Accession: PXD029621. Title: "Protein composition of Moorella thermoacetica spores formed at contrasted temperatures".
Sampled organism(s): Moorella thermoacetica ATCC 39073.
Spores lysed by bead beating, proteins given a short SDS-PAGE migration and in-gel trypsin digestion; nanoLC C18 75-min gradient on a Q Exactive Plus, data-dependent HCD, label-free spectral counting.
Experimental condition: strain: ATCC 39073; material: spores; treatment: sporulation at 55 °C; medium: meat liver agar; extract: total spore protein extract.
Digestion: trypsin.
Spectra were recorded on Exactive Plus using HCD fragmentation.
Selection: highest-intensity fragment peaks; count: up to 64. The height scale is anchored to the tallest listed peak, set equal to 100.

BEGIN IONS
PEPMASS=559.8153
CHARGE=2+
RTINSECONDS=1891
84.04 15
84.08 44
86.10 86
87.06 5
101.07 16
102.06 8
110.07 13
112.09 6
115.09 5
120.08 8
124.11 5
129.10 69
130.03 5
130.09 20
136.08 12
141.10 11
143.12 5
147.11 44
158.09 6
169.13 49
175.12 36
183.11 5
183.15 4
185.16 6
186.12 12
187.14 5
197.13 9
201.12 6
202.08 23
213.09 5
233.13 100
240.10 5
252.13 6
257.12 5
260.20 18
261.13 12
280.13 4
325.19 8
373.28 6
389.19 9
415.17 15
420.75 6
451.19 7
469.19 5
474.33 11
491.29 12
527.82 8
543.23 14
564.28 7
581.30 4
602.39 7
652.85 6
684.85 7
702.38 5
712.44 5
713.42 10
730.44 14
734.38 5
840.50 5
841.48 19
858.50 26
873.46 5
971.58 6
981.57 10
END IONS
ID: M[Oxidation]IQQQTLLK
Confidence: 99%
Modifications: oxidation on M1; Elemental formula: C48H87N13O15S; Calculated monoisotopic mass: 1117.6165 Da; Explained intensity: 62%; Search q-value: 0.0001; Order taken from the database: none
Peak annotations:
147.11,y1
260.20,y2
373.28,y3
474.33,y4
602.39,y5
730.44,y6
858.50,y7
971.58,y8
261.13,b2
389.19,b3
129.10,y1-H2O
130.09,y1-NH3
712.44,y6-H2O
713.42,y6-NH3
840.50,y7-H2O
841.48,y7-NH3
420.75,y7-H2O++
197.13,b2-CH4SO
325.19,b3-CH4SO
581.30,b5-CH4SO
233.13,a2
527.82,precursor-CH4SO++
257.12,int(QQ)
84.04,imm(Q-NH3)
84.08,imm(K-NH3)
86.10,imm(L/I)
101.07,imm(Q)